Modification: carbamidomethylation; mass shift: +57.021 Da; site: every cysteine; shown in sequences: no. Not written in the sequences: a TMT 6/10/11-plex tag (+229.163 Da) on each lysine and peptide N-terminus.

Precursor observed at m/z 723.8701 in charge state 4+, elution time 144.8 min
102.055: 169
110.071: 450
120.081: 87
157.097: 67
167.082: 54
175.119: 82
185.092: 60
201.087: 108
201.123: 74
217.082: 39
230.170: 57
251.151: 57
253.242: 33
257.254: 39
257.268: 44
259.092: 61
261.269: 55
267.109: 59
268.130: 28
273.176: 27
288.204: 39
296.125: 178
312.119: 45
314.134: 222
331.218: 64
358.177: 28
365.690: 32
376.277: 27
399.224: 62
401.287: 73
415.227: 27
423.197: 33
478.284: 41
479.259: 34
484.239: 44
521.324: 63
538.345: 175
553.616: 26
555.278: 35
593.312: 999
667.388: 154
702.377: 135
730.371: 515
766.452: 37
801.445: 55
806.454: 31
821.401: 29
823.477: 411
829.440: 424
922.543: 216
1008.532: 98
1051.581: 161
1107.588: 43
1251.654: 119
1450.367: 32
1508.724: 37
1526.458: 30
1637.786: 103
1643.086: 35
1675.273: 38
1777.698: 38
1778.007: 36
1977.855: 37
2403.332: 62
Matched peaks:
* 593.312 = b3
* 730.371 = b4
* 110.071 = immonium H
* 829.440 = b5
* 823.477 = y7
* 314.134 = int. PSE
* 922.543 = y8
* 296.125 = int. PSE-H2O
* 538.345 = y4
* 102.055 = immonium E
* 1051.581 = y9
* 667.388 = y5
* 702.377 = a4
* 201.087 = int. AE
* 120.081 = immonium F
* 175.119 = y1
* 401.287 = y3
* 157.097 = int. VG
* 331.218 = b1
* 521.324 = y4-NH3
* 259.092 = int. EE
* 185.092 = int. PS
* 267.109 = int. EH
* 251.151 = int. HL
* 230.170 = intact tag
* 801.445 = a5
* 167.082 = int. PS-H2O
* 484.239 = int. PSEIG
* 478.284 = b2
* 217.082 = int. SE
* 288.204 = y2
* 766.452 = y6
* 555.278 = int. PSEIGA
* 479.259 = int. VEHL
* 423.197 = int. GVEH
* 365.690 = b4(2+)
* 806.454 = y7-NH3
* 821.401 = b13(2+)
* 415.227 = b5(2+)
Top hit: TFDHVPSEIGAEEAEEVGVEHLLR [very strong]
PTMs: only the fixed ones | Monoisotopic mass: 2891.4504 Da | Mass error: +0.3 ppm | Explained intensity: 82% | Source protein: 26S proteasome regulatory subunit N8 (MGAL_10B046424, A0A8B6GN58) | Stretches of unproven order: P6-E13, A14-E15

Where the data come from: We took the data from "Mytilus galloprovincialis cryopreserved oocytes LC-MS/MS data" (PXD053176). organism=Mytilus galloprovincialis. Protease used: trypsin. Spectra were acquired on LTQ Orbitrap Elite.